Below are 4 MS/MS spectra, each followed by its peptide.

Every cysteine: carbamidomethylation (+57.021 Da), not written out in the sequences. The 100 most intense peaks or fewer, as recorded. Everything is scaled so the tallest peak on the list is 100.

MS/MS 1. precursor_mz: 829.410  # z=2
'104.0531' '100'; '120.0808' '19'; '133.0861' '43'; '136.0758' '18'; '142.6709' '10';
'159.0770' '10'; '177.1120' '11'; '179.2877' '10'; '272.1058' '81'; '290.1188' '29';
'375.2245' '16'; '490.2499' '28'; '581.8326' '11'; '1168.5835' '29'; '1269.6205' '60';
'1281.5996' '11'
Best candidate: GTMVTFGDVLFDLDK
Estimated confidence: 90%
Peak annotations:
ion	m/z
y3+	375.2245
y4+	490.2499
y11+	1269.6205
b2+	159.0770
b3+	290.1188
b11+	1168.5835
b3-H2O+	272.1058
imm(M)	104.0531
imm(F)	120.0808

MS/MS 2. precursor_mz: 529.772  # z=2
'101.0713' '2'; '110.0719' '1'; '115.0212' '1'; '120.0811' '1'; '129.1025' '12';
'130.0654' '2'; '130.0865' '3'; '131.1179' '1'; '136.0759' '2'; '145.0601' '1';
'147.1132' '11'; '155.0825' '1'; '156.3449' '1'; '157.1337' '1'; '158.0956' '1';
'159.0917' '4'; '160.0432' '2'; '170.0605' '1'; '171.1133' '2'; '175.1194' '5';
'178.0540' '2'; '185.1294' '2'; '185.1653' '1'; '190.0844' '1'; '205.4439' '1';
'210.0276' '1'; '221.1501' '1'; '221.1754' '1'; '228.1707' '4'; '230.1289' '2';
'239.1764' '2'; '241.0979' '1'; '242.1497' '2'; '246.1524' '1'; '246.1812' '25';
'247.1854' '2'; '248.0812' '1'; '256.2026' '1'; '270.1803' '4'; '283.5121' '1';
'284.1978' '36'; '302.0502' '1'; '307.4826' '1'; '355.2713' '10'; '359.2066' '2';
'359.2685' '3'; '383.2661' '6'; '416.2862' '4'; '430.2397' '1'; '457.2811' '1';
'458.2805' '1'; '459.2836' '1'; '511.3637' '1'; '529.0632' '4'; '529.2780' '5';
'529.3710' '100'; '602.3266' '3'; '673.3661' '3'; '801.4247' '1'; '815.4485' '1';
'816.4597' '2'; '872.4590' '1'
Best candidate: WAQAATAPSR
Estimated confidence: 90%
Peak annotations:
ion	m/z
y1+	175.1194
y3+	359.2066
y4+	430.2397
y6+	602.3266
y7+	673.3661
y8+	801.4247
y9+	872.4590
y1-NH3+	158.0956
a2+	230.1289
imm(Q)	101.0713
imm(W)	159.0917

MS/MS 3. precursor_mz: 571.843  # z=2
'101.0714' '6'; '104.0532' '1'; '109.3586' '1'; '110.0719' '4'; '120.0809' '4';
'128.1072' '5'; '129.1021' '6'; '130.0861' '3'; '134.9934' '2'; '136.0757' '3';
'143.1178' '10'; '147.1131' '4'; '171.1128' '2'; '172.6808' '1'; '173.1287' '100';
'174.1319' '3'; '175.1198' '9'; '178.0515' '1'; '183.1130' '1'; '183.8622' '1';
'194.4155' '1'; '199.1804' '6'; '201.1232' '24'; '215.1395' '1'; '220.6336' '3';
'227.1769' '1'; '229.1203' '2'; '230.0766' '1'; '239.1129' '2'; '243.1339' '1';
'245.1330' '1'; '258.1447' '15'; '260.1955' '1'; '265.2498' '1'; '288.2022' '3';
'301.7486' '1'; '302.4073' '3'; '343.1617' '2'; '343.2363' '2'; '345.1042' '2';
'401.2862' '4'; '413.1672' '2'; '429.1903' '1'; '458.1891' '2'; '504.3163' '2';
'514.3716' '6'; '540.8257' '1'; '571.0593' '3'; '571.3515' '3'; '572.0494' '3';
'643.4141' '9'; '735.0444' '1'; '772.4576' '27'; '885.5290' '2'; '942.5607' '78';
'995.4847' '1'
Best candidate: TVGIEELILR
Estimated confidence: 99%
Peak annotations:
ion	m/z
y1+	175.1198
y2+	288.2022
y3+	401.2862
y4+	514.3716
y5+	643.4141
y6+	772.4576
y8+	942.5607
b2+	201.1232
b3+	258.1447
b2-H2O+	183.1130
a2+	173.1287
GI-CO internal	143.1178
GI internal	171.1128
LI-CO internal	199.1804
IE-CO internal	215.1395
LI internal	227.1769
IE internal	243.1339
a2+ 13C	174.1319

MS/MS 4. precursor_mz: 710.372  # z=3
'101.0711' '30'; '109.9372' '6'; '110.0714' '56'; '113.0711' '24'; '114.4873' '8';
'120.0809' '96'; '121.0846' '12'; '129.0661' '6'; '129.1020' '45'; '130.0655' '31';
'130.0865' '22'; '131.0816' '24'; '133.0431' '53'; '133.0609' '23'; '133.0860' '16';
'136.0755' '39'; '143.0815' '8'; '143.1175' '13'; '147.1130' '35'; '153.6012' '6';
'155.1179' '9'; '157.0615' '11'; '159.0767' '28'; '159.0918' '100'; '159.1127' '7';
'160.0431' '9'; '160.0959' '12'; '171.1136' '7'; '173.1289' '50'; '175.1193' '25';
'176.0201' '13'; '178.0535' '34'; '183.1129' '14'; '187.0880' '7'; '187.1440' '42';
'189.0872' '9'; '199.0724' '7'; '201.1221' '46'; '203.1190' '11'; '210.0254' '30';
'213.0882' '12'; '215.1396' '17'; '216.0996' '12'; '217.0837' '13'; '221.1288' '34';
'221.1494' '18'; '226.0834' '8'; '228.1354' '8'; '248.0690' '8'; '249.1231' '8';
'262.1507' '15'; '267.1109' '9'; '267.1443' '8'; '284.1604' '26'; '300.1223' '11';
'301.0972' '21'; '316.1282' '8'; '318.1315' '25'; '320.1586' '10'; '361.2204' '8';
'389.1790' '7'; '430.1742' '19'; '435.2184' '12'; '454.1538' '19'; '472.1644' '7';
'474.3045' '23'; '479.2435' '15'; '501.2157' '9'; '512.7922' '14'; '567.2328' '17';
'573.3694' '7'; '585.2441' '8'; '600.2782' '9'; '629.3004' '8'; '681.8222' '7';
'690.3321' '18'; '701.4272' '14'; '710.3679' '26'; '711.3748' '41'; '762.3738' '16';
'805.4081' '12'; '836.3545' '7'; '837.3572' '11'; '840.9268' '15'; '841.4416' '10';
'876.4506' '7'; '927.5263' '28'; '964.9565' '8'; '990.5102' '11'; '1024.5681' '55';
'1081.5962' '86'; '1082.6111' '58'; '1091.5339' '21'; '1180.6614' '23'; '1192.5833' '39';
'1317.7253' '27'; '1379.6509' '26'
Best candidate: LSTFAYEHVGPPEQVIVSR
Estimated confidence: 99%
Peak annotations:
ion	m/z
y1+	175.1193
y2+	262.1507
y3+	361.2204
y4+	474.3045
y5+	573.3694
y6+	701.4272
y8+	927.5263
y9+	1024.5681
y9++	512.7922
y10+	1081.5962
y11+	1180.6614
y12+	1317.7253
y14++	805.4081
y15++	840.9268
b2+	201.1221
b2-H2O+	183.1129
b3-H2O+	284.1604
a2+	173.1289
prec+++	710.3679
TFA internal	320.1586
imm(Q)	101.0711
imm(H)	110.0714
imm(F)	120.0809
imm(Y)	136.0755
imm(F) 13C	121.0846

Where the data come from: Protease used: trypsin. Source instrument: Orbitrap Fusion. Peaks come from MaxQuant's processed lists, in which most multiply charged fragments are given as 1+.